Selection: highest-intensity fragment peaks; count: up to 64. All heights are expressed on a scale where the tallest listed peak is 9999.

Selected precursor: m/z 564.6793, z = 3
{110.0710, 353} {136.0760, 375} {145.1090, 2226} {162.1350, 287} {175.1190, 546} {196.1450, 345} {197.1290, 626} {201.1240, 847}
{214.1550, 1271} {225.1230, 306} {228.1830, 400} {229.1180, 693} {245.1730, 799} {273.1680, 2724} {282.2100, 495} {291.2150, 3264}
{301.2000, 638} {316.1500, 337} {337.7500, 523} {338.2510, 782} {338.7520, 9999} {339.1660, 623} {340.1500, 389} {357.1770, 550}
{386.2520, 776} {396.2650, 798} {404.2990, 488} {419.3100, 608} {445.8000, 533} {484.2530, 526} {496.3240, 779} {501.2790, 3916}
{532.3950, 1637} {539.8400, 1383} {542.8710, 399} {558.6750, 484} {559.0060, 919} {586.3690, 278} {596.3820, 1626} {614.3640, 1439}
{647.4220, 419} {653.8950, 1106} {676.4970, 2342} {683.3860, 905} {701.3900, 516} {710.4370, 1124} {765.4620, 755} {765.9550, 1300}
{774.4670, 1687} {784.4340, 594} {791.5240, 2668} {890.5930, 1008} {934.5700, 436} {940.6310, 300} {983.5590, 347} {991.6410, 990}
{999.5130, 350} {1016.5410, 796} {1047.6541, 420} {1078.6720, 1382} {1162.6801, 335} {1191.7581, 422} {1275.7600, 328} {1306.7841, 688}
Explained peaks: 338.7520 -> y3^2; 501.2790 -> b3; 291.2150 -> y1; 273.1680 -> b1; 791.5240 -> y4; 676.4970 -> y3; 145.1090 -> cleaved tag; 596.3820 -> y8^2; 614.3640 -> b4; 539.8400 -> y7^2; 1078.6720 -> y7; 710.4370 -> y10^2; 653.8950 -> y9^2; 890.5930 -> y5; 991.6410 -> y6; 559.0060 -> p-17^3; 683.3860 -> b5-18; 201.1240 -> int LS; 245.1730 -> a1; 396.2650 -> y4^2; 1016.5410 -> b8; 496.3240 -> y6^2; 386.2520 -> b2; 229.1180 -> int ID; 1306.7841 -> y9; 784.4340 -> b6-18; 445.8000 -> y5^2; 484.2530 -> b3-17; 701.3900 -> b5; 282.2100 -> y2^2; 558.6750 -> p-18^3; 1191.7581 -> y8; 999.5130 -> b8-17; 316.1500 -> int DLS; 586.3690 -> a4
Proposed sequence: [iTRAQ4plex]-QIDLSTVDLK[iTRAQ4plex]K[iTRAQ4plex]
Estimated confidence: firm, 99%
Molecular formula: C67[13C]9H134N17[15N]3O22
Explained intensity: 74%
Bond coverage: 10 of 10
Protein match: Mesencephalic astrocyte-derived neurotrophic factor (Manf, Q9CXI5)
Residues: 121-131
Precursor neutral mass: 1691.016 Da
Stretches of unproven order: none

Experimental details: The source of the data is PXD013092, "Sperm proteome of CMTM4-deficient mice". Species of origin: Mus musculus. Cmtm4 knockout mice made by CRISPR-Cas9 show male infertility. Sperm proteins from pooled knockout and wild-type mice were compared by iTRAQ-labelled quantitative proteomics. Digested with trypsin. Instrument used: Q Exactive.